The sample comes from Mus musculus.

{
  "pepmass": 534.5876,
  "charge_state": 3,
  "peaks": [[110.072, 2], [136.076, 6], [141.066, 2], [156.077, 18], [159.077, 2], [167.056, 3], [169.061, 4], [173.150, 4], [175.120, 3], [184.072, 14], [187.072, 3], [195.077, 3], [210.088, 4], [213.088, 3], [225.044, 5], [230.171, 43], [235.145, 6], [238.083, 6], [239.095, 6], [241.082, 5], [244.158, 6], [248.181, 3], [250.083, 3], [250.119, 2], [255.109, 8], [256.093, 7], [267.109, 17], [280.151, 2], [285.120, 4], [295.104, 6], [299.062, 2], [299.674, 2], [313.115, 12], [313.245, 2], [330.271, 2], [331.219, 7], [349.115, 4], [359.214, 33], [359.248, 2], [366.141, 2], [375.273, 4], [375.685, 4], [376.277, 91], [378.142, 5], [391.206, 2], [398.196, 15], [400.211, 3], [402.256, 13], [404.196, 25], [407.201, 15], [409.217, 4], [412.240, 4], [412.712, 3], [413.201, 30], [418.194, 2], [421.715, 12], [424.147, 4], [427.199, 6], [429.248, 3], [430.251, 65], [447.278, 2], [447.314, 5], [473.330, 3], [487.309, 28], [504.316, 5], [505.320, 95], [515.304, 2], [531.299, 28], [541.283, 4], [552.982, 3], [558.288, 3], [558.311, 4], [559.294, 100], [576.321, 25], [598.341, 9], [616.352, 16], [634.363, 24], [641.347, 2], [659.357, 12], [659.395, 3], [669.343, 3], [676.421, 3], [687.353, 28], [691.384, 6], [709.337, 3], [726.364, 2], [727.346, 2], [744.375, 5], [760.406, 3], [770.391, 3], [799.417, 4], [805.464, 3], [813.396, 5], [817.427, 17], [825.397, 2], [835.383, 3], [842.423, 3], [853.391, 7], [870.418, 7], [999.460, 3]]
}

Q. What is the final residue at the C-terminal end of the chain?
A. Lysine, K.

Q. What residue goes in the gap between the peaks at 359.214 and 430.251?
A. They sit 71.037 apart, and that matches alanine (A) (residue mass 71.037).

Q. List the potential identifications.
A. (tmt)-EAEQGS(ph)GEEK(tmt) (firm, 99%)

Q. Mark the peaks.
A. y1 = 376.277, y2 = 505.320, y3 = 634.363, y4 = 691.384, b1 = 359.214, b2 = 430.251, b3 = 559.294, b4 = 687.353, b5 = 744.375, y1-NH3 = 359.248, y2-H2O = 487.309, y2-H2O 2+ = 244.158, y3-H2O = 616.352, y5-H3PO4 = 760.406, y6-H3PO4 = 817.427, y6-H3PO4 2+ = 409.217, b2-H2O = 412.240, b3-H2O = 541.283, b4-H2O = 669.343, b5-H2O = 726.364, b5-NH3 = 727.346, b6-H3PO4 = 813.396, b7-H3PO4 = 870.418, b8-H3PO4 = 999.460, a1 = 331.219, a2 = 402.256, a3 = 531.299, a4 = 659.357, internal-GE-CO = 159.077, internal-GE-H2O = 169.061, internal-GE = 187.072, intact tag = 230.171

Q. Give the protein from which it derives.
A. ATP-binding cassette sub-family F member 1 (Abcf1, Q6P542), residues 220 to 229.